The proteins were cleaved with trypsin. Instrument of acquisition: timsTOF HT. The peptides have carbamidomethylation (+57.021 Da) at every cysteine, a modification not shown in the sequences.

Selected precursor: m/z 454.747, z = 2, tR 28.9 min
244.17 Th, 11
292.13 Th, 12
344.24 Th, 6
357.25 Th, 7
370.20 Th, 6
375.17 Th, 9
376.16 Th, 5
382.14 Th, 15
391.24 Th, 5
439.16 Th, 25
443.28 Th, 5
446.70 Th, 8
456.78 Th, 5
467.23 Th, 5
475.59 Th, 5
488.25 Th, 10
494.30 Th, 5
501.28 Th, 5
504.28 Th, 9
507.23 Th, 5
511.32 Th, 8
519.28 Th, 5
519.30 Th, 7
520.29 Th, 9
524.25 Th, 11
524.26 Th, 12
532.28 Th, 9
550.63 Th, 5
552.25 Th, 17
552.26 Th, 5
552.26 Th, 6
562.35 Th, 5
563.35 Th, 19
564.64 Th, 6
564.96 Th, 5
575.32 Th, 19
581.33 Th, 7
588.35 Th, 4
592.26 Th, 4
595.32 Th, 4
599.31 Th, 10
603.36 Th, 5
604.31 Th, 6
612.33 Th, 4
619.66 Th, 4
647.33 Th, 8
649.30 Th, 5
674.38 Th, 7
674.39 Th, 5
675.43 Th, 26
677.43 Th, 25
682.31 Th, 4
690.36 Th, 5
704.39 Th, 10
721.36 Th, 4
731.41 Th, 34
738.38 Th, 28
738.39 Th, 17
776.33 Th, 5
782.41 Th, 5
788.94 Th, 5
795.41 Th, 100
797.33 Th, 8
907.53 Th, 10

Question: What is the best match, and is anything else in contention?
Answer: IGYAM(ox)IPK (99%)

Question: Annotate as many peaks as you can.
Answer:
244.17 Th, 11 y2
292.13 Th, 12 internal GYA
344.24 Th, 6 unassigned
357.25 Th, 7 y3
370.20 Th, 6 unassigned
375.17 Th, 9 unassigned
376.16 Th, 5 unassigned
382.14 Th, 15 internal YAM(ox)
391.24 Th, 5 unassigned
439.16 Th, 25 internal GYAM(ox)
443.28 Th, 5 unassigned
446.70 Th, 8 unassigned
456.78 Th, 5 unassigned
467.23 Th, 5 unassigned
475.59 Th, 5 unassigned
488.25 Th, 10 b5-CH4SO
494.30 Th, 5 unassigned
501.28 Th, 5 unassigned
504.28 Th, 9 y4
507.23 Th, 5 unassigned
511.32 Th, 8 y5-CH4SO
519.28 Th, 5 unassigned
519.30 Th, 7 unassigned
520.29 Th, 9 unassigned
524.25 Th, 11 a5
524.26 Th, 12 unassigned
532.28 Th, 9 unassigned
550.63 Th, 5 unassigned
552.25 Th, 17 b5
552.26 Th, 5 unassigned
552.26 Th, 6 unassigned
562.35 Th, 5 unassigned
563.35 Th, 19 unassigned
564.64 Th, 6 unassigned
564.96 Th, 5 unassigned
575.32 Th, 19 y5
581.33 Th, 7 unassigned
588.35 Th, 4 unassigned
592.26 Th, 4 unassigned
595.32 Th, 4 unassigned
599.31 Th, 10 unassigned
603.36 Th, 5 unassigned
604.31 Th, 6 unassigned
612.33 Th, 4 unassigned
619.66 Th, 4 unassigned
647.33 Th, 8 unassigned
649.30 Th, 5 unassigned
674.38 Th, 7 y6-CH4SO
674.39 Th, 5 unassigned
675.43 Th, 26 unassigned
677.43 Th, 25 unassigned
682.31 Th, 4 unassigned
690.36 Th, 5 unassigned
704.39 Th, 10 unassigned
721.36 Th, 4 y6-NH3
731.41 Th, 34 y7-CH4SO
738.38 Th, 28 y6
738.39 Th, 17 unassigned
776.33 Th, 5 unassigned
782.41 Th, 5 unassigned
788.94 Th, 5 unassigned
795.41 Th, 100 y7
797.33 Th, 8 unassigned
907.53 Th, 10 unassigned

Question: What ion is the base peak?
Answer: The ion y7 gives the peak at m/z 795.41; it corresponds to the last 7 residues (GYAMIPK), charge 1+.

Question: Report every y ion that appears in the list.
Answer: y2, y3, y4, y5, y6 and y7.

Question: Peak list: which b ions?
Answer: b5.

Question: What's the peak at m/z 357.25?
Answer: The peak at m/z 357.25 is the ion y3, which here means the last 3 residues (IPK), charge 1+.